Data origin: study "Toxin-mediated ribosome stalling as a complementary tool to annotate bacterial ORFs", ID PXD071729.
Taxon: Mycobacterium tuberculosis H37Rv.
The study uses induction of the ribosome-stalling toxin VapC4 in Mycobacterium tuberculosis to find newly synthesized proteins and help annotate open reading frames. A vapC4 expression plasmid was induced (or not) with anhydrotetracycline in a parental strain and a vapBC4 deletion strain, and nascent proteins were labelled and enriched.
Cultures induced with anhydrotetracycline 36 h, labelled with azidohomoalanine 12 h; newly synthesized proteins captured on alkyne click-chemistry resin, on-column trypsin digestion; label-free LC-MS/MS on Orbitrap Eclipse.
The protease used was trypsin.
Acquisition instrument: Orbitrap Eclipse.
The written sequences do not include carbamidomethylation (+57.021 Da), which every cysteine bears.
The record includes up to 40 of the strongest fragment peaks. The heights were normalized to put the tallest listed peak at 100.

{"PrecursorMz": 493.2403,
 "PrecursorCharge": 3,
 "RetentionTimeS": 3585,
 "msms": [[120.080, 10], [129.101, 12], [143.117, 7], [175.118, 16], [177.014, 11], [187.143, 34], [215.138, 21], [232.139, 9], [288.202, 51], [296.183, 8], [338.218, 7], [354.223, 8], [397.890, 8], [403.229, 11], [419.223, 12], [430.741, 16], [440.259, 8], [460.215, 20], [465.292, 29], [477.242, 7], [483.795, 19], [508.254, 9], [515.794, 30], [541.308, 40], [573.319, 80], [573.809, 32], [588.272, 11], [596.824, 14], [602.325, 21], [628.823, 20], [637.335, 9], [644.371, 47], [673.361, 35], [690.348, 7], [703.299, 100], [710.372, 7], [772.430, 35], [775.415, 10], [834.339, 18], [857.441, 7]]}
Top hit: RTSDQDMAGLDLR (prob. 99%)
Molecular formula: C58H100N20O23S; Calculated monoisotopic mass: 1476.6991 Da; Error: -0.0 ppm; Protein match: Long-chain-fatty-acid--AMP ligase FadD26 (fadD26, P9WQ43); Position in protein: 279-291; Taxon: Mycobacterium tuberculosis; Observed mass: 1476.699 Da; Stretches of unproven order: R1-D4, A8-L10
Fragment matches: 175.12 = y1, 288.20 = y2, 403.23 = y3, 460.22 = b4, 588.27 = b5, 644.37 = y6, 703.30 = b6, 775.42 = y7, 834.34 = b7